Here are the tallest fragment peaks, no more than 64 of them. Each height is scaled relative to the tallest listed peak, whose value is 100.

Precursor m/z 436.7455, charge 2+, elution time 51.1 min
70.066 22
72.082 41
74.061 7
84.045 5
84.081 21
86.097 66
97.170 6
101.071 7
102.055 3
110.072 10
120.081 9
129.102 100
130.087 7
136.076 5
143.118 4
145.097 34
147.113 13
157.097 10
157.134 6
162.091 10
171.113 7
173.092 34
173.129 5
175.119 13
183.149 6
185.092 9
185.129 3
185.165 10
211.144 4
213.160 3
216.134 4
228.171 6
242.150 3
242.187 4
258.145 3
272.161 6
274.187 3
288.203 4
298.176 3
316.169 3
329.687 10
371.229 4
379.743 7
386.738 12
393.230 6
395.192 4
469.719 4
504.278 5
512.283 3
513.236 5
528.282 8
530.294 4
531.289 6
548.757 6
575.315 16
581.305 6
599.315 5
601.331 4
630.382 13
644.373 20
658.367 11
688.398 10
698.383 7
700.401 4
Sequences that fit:
1) SPIATEVR: confident, 99%
Modified residues: none | Molecular formula: C37H65N11O13 | Theoretical neutral mass: 871.4763 Da | Error: +0.1 ppm | Matched intensity: 31% | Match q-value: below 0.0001 | Organism: Drosophila melanogaster | Observed mass: 871.476 Da | Order not shown by the fragments: T5-E6
Labelled peaks: y1 175.119; y2 274.187; y4 504.278; y5 575.315; y6 688.398; y7 2+ 393.230; b2 185.092; b3 298.176; a2 157.097; imm. P 70.066; imm. V 72.082; imm. T 74.061; imm. E-H2O 84.045; imm. L/I 86.097; imm. E 102.055

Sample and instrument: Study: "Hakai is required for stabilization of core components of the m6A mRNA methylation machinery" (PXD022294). The sample was obtained from Drosophila melanogaster. The sample: strain: S2R+; material: cells; genotype: control knockdown (lacZ dsRNA). Enzymatic digestion was performed using trypsin. Acquisition details: instrument Q Exactive Plus, fragmentation HCD.